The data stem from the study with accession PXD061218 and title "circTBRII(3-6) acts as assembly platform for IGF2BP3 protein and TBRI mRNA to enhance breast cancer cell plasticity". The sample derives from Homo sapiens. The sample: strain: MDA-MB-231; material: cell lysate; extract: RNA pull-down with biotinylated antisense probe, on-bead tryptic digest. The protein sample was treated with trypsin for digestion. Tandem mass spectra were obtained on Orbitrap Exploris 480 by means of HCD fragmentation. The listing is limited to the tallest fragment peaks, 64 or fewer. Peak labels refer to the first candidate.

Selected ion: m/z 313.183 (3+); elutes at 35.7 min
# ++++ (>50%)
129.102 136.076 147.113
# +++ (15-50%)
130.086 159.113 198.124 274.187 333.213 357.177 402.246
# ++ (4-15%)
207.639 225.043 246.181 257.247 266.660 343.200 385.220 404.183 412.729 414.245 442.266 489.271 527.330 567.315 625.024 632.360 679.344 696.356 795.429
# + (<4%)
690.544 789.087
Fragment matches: 129.102 = y1-H2O; 130.086 = y1-NH3; 136.076 = immonium Y; 147.113 = y1; 246.181 = y2; 333.213 = y3; 412.729 = y7^2; 442.266 = b4; 567.315 = y5; 696.356 = y6
Possible peptides:
1. LKEAYSVK: 0.99
PTMs: none; Chemical formula: C43H72N10O13; Calculated mass: 936.5280 Da; Intensity explained: 58%; Bonds covered: 7 of 7; Neutral mass: 936.527 Da